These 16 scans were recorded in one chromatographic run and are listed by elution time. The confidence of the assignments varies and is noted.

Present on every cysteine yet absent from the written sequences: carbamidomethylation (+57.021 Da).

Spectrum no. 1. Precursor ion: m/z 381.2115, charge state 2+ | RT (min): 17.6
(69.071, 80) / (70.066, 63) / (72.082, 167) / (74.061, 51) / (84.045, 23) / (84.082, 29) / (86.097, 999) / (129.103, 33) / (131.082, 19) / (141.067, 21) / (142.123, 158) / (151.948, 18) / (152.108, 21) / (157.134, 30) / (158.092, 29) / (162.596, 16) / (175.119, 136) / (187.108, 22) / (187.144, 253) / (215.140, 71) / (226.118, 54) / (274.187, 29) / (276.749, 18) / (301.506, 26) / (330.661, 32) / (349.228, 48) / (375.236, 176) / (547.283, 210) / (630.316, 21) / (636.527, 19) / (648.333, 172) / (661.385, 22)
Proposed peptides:
* ITGDTVR [very likely]
Peak assignments: 72.082 immonium V; 74.061 immonium T; 86.097 immonium L/I; 158.092 y1-NH3+; 175.119 y1+; 187.144 a2+; 215.140 b2+; 274.187 y2+; 375.236 y3+; 547.283 y5+; 648.333 y6+

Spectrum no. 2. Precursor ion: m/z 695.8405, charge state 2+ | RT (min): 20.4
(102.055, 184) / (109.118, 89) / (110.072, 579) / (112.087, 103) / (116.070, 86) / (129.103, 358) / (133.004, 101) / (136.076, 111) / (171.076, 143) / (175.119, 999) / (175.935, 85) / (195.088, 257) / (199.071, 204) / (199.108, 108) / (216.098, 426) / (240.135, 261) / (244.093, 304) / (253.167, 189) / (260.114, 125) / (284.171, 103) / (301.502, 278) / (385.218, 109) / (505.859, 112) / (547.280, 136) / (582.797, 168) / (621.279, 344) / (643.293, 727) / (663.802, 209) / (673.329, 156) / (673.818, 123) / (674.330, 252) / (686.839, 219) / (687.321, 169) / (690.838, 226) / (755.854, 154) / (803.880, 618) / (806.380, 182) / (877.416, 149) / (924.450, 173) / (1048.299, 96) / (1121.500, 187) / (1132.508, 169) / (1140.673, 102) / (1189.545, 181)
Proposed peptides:
* LRDEAGGGPAYER [very likely]
Peak assignments: 102.055 immonium E; 112.087 immonium R-NH3; 136.076 immonium Y; 175.119 y1+; 253.167 b2-NH3+; 385.218 b3+; 674.330 y6-H2O+; 686.839 prec-H2O++; 687.321 prec-NH3++; 806.380 y8+; 877.416 y9+; 924.450 b10+; 1121.500 y11+

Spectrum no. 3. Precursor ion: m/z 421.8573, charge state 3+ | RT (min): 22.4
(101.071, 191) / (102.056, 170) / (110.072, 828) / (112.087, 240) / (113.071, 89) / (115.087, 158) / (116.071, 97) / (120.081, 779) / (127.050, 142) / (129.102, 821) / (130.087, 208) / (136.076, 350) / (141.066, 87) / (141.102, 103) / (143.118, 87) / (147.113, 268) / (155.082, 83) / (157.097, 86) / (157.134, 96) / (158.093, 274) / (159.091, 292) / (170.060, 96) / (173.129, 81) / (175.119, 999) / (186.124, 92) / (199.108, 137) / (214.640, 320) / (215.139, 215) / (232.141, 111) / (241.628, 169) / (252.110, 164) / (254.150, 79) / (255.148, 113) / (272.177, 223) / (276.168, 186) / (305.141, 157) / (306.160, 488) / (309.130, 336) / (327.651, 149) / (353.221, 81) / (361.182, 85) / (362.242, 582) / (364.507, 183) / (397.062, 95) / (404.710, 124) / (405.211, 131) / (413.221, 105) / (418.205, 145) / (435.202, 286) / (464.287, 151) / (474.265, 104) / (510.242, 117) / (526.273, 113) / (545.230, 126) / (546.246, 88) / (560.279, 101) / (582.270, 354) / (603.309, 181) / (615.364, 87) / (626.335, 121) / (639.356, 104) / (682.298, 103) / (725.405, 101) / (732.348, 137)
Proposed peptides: unknown

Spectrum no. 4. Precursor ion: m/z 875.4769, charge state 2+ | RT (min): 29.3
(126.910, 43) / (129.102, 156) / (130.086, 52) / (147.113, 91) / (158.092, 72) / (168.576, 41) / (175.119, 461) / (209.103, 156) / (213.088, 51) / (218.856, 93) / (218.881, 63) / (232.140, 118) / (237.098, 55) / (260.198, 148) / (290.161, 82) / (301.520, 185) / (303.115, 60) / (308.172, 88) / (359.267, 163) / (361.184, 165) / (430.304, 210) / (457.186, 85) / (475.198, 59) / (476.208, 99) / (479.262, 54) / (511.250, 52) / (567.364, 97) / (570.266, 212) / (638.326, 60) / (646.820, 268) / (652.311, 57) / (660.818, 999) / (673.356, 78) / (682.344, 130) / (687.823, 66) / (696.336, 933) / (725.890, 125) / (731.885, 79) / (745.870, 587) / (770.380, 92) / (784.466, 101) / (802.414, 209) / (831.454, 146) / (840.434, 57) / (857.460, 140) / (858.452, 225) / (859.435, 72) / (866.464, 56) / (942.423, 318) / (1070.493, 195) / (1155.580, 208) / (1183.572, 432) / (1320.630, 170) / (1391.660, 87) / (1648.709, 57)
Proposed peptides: no reliable match

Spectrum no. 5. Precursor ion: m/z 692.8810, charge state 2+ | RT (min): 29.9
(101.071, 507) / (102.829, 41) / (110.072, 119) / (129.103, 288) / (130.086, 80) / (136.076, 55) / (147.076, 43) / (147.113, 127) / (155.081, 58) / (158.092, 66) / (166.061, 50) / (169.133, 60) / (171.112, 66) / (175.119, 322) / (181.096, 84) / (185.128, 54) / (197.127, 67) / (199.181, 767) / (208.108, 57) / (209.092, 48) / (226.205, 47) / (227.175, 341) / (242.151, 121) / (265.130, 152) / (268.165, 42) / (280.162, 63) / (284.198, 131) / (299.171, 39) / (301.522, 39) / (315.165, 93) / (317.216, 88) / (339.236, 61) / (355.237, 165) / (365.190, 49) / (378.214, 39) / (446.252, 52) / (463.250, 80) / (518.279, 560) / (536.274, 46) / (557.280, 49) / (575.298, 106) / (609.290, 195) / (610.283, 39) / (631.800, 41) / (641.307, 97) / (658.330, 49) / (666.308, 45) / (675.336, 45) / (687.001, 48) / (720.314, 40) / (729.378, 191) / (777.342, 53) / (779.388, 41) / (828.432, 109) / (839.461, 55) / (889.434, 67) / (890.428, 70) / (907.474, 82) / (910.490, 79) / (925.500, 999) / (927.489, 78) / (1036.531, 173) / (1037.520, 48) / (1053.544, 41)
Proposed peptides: none found

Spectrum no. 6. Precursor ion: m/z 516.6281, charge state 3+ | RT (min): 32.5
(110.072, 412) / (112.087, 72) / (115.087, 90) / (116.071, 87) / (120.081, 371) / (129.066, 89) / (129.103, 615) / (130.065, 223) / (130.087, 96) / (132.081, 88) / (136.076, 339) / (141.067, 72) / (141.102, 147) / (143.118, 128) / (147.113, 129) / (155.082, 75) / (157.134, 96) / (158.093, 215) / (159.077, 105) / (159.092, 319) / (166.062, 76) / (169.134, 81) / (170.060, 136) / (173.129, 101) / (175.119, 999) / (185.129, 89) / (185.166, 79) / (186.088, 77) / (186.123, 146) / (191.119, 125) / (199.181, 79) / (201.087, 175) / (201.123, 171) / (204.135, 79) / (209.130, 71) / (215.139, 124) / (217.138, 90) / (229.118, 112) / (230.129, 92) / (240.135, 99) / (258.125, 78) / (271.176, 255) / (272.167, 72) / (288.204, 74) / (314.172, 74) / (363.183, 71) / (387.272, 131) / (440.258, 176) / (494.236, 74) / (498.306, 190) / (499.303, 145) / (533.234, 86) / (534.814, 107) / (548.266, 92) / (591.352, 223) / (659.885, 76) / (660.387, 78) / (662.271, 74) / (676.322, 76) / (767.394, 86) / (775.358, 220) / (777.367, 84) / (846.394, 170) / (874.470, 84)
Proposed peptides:
* TGAHLARPEVEVLR [very likely]
Peak assignments: 110.072 immonium H; 112.087 immonium R-NH3; 141.067 b2-H2O+; 158.093 y1-NH3+; 159.077 b2+; 175.119 y1+; 271.176 y2-NH3+; 288.204 y2+; 387.272 y3+; 440.258 y11+++; 498.306 y4-H2O+; 534.814 y9++; 591.352 y10++; 659.885 y11++; 660.387 y11++ M+1

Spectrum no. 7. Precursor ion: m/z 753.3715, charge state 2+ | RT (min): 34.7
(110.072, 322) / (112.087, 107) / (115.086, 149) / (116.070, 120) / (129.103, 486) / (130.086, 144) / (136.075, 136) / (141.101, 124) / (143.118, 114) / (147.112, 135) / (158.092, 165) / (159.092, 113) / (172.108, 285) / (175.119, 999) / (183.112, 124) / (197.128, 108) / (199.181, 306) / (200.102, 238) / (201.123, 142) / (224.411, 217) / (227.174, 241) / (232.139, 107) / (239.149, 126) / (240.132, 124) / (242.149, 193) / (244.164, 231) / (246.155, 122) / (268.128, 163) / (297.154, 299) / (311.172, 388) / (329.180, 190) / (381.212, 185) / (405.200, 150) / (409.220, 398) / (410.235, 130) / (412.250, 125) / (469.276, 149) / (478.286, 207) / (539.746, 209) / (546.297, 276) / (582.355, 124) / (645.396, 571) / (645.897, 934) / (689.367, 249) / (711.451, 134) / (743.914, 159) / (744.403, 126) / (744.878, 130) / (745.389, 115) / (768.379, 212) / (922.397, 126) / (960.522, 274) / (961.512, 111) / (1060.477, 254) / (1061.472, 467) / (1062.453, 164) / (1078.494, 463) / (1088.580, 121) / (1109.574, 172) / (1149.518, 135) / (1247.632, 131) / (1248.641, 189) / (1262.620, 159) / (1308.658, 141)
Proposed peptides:
* GALSVPGDESDRFR [likely]
Peak assignments: 112.087 immonium R-NH3; 158.092 y1-NH3+; 175.119 y1+; 242.149 b3+; 311.172 b4-H2O+; 329.180 b4+; 410.235 b5-H2O+; 478.286 y3+; 539.746 y9++; 1060.477 y9-H2O+; 1078.494 y9+

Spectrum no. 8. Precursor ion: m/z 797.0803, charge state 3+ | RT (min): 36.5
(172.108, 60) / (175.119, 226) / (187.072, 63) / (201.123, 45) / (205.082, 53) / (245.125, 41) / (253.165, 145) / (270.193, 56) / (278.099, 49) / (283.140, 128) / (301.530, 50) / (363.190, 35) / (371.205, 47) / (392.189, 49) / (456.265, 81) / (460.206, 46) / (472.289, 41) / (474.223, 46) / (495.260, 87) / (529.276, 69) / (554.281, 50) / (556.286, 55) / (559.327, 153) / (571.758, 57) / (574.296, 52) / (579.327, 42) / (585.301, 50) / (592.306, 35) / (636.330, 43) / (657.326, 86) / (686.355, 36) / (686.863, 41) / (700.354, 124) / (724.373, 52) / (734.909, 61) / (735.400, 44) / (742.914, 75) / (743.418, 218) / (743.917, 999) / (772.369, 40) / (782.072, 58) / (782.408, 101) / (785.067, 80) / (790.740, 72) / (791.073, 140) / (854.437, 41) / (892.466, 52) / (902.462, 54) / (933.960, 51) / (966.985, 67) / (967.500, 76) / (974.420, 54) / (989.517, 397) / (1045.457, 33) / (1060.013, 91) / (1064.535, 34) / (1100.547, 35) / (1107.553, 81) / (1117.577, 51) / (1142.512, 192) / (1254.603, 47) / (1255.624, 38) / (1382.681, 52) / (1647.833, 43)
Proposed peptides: not identified

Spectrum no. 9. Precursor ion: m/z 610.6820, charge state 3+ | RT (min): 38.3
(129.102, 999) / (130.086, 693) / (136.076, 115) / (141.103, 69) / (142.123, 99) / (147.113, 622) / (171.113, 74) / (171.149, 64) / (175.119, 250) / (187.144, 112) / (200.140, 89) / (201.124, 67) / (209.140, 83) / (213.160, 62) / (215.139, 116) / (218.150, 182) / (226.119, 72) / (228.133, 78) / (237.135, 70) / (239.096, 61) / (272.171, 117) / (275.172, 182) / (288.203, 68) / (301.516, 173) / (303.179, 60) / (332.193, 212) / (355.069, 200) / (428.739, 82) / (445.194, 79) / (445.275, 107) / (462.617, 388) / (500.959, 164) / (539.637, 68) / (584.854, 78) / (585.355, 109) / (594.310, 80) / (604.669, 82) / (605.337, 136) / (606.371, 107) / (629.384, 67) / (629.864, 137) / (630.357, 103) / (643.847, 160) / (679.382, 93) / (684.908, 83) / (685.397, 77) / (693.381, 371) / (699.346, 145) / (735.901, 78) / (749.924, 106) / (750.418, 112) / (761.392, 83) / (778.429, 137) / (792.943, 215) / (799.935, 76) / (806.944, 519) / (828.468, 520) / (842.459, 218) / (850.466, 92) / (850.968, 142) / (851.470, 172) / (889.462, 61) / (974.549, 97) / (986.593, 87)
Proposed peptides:
* LTDDVRRPYAVVLGGAK [very likely]
* LTEEARRPYAVVLGGAK [long shot]
Peak assignments for the first candidate: 129.102 y1-H2O+; 130.086 y1-NH3+; 136.076 immonium Y; 147.113 y1+; 171.113 internal AV; 187.144 a2+; 200.140 y2-H2O+; 201.124 y2-NH3+; 213.160 internal VL; 215.139 b2+; 218.150 y2+; 228.133 internal LGG; 275.172 y3+; 332.193 y4+; 428.739 b7++; 445.194 b4+; 445.275 y5+; 500.959 y14+++; 594.310 b10++; 643.847 b11++; 684.908 y13-NH3++; 693.381 b12++; 749.924 b13++; 778.429 b14++; 799.935 y15-NH3++; 806.944 b15++; 842.459 b16++; 850.466 y16-NH3++; 850.968 y16-NH3++ M+1; 851.470 y16-NH3++ M+2

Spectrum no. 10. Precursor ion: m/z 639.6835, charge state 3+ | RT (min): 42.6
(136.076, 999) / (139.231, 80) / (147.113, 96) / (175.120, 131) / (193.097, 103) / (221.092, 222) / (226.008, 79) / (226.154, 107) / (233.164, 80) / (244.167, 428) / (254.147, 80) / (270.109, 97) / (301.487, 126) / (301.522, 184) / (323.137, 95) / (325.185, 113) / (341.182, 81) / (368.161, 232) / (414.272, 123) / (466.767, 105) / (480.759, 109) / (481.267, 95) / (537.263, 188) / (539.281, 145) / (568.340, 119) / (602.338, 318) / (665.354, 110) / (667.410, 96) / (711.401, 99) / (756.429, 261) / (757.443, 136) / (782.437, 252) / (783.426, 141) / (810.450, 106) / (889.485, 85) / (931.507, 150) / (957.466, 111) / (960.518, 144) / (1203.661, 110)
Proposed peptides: no confident match

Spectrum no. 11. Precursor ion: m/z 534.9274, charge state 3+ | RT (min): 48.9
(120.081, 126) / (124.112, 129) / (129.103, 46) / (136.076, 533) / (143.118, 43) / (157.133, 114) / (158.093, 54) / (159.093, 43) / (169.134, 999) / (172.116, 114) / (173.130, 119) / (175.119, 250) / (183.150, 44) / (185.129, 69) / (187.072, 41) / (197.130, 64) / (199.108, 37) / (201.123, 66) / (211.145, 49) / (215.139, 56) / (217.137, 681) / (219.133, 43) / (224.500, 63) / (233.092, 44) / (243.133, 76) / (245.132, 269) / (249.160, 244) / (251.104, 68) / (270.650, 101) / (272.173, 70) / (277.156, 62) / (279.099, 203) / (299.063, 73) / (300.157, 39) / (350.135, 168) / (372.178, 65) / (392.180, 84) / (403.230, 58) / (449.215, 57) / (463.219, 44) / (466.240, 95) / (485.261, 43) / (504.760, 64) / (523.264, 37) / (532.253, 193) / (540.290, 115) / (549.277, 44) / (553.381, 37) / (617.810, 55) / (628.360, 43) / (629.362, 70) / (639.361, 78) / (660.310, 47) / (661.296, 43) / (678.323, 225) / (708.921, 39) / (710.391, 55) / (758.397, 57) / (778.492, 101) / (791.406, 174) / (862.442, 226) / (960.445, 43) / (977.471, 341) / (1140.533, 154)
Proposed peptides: not identified

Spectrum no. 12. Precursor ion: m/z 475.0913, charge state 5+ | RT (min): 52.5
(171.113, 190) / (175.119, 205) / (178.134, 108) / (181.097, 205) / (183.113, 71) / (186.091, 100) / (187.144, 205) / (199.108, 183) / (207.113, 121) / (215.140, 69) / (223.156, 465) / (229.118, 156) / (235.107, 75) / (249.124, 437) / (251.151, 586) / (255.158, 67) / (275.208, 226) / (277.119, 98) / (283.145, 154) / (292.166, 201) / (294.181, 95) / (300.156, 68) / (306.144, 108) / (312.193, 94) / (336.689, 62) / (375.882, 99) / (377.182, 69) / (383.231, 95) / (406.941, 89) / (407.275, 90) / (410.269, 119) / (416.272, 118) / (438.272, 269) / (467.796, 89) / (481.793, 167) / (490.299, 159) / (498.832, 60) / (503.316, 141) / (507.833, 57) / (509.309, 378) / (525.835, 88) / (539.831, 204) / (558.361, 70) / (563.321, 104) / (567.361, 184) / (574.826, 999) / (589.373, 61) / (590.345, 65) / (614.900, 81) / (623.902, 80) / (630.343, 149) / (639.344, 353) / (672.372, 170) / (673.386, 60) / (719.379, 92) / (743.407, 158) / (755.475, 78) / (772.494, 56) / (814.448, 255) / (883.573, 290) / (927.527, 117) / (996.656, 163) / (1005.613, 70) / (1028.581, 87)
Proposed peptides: none found

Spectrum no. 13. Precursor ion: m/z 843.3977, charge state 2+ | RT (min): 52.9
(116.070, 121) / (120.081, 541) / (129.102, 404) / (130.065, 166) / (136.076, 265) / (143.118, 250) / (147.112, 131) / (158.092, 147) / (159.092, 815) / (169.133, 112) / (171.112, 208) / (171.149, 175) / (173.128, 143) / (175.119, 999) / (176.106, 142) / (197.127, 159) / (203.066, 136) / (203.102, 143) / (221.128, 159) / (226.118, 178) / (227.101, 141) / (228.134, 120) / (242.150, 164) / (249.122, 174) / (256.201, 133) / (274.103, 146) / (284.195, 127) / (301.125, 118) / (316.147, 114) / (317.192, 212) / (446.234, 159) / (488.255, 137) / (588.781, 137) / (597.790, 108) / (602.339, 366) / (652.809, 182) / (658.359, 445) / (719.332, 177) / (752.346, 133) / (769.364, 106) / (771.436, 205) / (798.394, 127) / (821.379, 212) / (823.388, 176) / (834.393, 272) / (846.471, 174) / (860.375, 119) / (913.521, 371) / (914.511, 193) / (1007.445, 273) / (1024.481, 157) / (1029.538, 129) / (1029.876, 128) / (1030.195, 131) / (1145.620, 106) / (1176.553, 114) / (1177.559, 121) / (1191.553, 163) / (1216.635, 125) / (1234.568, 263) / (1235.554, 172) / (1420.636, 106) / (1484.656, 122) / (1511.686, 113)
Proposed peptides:
* FTWGGIFCDREAAR [very likely]
Peak assignments: 120.081 immonium F; 143.118 internal GI-CO; 158.092 y1-NH3+; 159.092 immonium W; 171.112 internal GI; 175.119 y1+; 221.128 a2+; 228.134 internal GGI; 249.122 b2+; 317.192 y3+; 446.234 y4+; 588.781 y10-H2O++; 597.790 y10++; 602.339 y5+; 719.332 y12++; 834.393 prec-H2O++; 860.375 y7-NH3+; 1007.445 y8-NH3+; 1024.481 y8+; 1176.553 y10-H2O+; 1177.559 y10-NH3+; 1234.568 y11-NH3+; 1420.636 y12-NH3+; 1511.686 b13+

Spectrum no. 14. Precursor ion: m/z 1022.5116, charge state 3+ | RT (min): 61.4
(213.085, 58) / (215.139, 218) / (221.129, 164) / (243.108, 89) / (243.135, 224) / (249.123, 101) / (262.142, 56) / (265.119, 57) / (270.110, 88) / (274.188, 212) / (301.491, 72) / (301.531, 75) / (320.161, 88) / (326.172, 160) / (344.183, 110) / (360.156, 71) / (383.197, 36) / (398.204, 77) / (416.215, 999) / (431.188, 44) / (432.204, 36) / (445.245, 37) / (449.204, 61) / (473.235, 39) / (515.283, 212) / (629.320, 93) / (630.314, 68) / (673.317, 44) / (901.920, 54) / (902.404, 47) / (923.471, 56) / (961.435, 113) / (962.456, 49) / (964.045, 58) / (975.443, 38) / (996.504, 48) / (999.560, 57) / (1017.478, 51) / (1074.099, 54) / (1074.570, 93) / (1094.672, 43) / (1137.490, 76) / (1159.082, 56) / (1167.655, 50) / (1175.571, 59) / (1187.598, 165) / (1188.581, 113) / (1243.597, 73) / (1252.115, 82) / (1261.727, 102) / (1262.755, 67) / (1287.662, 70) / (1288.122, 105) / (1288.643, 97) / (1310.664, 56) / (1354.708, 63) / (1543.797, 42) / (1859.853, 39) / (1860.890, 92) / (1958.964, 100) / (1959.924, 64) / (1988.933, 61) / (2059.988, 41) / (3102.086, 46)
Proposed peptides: unknown

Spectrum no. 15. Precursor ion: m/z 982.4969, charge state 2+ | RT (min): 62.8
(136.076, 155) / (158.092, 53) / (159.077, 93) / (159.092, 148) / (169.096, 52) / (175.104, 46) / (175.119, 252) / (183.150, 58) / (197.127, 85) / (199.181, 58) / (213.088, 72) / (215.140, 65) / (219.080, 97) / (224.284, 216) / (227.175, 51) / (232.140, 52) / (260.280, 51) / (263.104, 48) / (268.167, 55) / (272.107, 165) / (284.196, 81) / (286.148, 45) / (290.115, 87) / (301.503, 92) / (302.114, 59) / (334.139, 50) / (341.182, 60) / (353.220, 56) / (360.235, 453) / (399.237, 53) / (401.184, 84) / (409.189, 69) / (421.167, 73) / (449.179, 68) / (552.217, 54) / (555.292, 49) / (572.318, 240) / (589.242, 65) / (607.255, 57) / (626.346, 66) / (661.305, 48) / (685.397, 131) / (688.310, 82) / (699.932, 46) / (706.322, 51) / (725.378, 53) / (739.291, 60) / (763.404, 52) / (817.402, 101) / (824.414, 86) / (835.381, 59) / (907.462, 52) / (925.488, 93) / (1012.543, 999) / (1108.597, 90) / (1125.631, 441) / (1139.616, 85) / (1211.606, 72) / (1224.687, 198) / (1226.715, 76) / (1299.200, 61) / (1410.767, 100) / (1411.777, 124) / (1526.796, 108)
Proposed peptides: unidentified

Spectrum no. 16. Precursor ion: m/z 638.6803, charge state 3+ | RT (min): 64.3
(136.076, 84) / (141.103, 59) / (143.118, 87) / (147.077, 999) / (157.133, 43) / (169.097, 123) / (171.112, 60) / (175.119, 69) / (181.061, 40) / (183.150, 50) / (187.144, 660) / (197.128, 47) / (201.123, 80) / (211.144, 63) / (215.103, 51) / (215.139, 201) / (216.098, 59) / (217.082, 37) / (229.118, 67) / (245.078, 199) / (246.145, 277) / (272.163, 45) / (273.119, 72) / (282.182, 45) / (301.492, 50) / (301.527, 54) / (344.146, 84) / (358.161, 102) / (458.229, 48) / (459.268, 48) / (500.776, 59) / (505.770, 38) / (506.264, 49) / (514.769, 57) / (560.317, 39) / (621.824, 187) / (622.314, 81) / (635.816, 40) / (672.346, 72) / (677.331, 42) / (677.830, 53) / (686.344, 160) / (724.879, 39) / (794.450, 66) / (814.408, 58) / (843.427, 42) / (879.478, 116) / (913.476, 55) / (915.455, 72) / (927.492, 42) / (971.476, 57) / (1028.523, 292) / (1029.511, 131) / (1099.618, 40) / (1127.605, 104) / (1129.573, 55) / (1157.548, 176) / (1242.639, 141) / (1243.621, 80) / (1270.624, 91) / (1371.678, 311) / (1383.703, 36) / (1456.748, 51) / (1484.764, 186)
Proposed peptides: unknown

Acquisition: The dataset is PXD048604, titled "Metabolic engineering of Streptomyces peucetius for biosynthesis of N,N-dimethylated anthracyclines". The sample analysed here came from Streptomyces peucetius subsp. caesius. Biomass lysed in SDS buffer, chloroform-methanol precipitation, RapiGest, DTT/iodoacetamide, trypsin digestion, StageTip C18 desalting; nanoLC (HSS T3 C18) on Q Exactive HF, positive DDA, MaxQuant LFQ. Proteolytic enzyme: trypsin. Precursors were fragmented using HCD; instrument: Q Exactive HF.